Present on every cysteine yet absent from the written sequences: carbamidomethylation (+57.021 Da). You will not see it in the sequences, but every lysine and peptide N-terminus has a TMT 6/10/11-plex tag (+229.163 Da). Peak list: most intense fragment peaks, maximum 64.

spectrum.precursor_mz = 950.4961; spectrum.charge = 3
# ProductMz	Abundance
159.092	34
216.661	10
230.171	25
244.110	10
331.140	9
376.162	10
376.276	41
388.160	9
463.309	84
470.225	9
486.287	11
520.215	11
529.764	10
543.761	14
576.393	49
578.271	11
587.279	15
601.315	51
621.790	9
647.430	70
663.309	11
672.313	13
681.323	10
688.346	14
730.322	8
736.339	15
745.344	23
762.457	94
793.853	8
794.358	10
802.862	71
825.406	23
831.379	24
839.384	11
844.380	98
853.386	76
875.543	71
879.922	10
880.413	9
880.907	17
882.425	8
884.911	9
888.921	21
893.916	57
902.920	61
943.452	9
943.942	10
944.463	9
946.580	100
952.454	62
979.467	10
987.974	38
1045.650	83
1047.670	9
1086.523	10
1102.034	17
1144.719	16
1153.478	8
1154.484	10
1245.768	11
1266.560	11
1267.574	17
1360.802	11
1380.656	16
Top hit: QQN(+0.98)SHGGFSSTQDTVVALDALSK (probable) / Q(+0.98)QNSHGGFSSTQDTVVALDALSK (outside chance)
PTMs: deamidation on N3
Elemental formula: C116[13C]8H199N31[15N]2O43
Theoretical neutral mass: 2848.4609 Da
Intensity explained: 82%
Bond coverage: 20 of 22
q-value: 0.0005
Observed mass: 2848.466 Da
Annotated peaks for the leading candidate:
m/z 376.276: y1
m/z 463.309: y2
m/z 576.393: y3
m/z 647.430: y4
m/z 762.457: y5
m/z 875.543: y6
m/z 946.580: y7
m/z 1045.650: y8
m/z 1144.719: y9
m/z 1245.768: y10
m/z 1360.802: y11
m/z 486.287: b2
m/z 601.315: b3
m/z 688.346: b4
m/z 825.406: b5
m/z 882.425: b6
m/z 470.225: b7²⁺
m/z 1086.523: b8
m/z 543.761: b8²⁺
m/z 587.279: b9²⁺
m/z 681.323: b11²⁺
m/z 745.344: b12²⁺
m/z 802.862: b13²⁺
m/z 853.386: b14²⁺
m/z 902.920: b15²⁺
m/z 952.454: b16²⁺
m/z 987.974: b17²⁺
m/z 1102.034: b19²⁺
m/z 578.271: b9-H2O²⁺
m/z 621.790: b10-H2O²⁺
m/z 672.313: b11-H2O²⁺
m/z 736.339: b12-H2O²⁺
m/z 793.853: b13-H2O²⁺
m/z 794.358: b13-NH3²⁺
m/z 844.380: b14-H2O²⁺
m/z 893.916: b15-H2O²⁺
m/z 943.452: b16-H2O²⁺
m/z 943.942: b16-NH3²⁺
m/z 979.467: b17-NH3²⁺
m/z 230.171: intact tag

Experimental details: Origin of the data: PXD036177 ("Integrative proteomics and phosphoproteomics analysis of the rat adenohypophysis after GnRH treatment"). The sample material stems from Rattus norvegicus. Peptides were produced with trypsin as the protease. The mass spectrometer used was Q Exactive HF, with HCD as the fragmentation method.